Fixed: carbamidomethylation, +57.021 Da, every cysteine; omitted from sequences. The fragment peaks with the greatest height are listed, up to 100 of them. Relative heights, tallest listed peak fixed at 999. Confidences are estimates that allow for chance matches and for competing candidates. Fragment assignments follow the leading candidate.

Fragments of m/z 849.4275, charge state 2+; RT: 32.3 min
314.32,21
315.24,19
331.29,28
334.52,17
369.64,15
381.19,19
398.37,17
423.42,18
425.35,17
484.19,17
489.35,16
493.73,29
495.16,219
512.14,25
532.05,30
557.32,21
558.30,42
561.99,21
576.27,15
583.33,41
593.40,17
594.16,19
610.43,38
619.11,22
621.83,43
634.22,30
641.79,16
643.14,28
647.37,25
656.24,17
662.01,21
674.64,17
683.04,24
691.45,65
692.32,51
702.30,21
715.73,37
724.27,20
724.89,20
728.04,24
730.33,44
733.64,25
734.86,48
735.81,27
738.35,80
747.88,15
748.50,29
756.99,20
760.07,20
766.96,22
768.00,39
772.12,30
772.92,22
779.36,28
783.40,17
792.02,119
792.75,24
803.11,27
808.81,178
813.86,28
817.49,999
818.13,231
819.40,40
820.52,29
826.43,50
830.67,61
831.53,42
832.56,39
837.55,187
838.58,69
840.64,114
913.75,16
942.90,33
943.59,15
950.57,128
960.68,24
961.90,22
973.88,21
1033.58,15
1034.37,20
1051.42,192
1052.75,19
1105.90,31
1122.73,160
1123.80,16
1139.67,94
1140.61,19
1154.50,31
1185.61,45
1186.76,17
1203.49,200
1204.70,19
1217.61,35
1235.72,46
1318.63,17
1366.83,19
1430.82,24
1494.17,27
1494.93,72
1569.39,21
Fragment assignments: y4 = 495.16 | y5 +D = 610.43 | y6 +K = 738.35 | y7 +V = 837.55 | y8 +I = 950.57 | y9 +T = 1051.42 | y10 +A = 1122.73 | y10^2 = 561.99 | y11 +L = 1235.72 | y14^2 +AEM[+15.9949] = 792.02 | b6 = 647.37 | b9 +TIV = 960.68 | b11 +KD = 1203.49 | y7-H2O = 819.40 | y11-H2O = 1217.61 | b5-H2O = 558.30 | b7-H2O = 730.33 | b11-H2O = 1185.61 | precursor-H2O^2 = 840.64 | y7 M+1 = 838.58 | y10 M+1 = 1123.80 | b11-H2O M+1 = 1186.76
Proposed peptide: DAEM[+15.9949]LATIVKDYQGK (prob. 99%)
Mods: oxidation on M4
Elemental formula: C73H120N18O26S
Cleavages seen: 9 of 14
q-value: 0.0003
Protein's organism: Acetobacterium wieringae
Residues the ladder does not order: A2-M4, Y12-K15

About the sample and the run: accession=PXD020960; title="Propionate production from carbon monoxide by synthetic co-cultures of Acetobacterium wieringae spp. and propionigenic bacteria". Species in the dataset: Acetobacterium wieringae and Anaerotignum neopropionicum DSM 3847. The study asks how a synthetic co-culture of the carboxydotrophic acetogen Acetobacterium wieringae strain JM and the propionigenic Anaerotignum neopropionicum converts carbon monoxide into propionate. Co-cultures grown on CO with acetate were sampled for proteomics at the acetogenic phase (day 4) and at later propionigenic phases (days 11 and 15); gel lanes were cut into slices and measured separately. Cleavage enzyme: trypsin. MS instrument: LTQ Orbitrap | fragmentation: CID. MS2 resolution: low (0.5 m/z tolerance).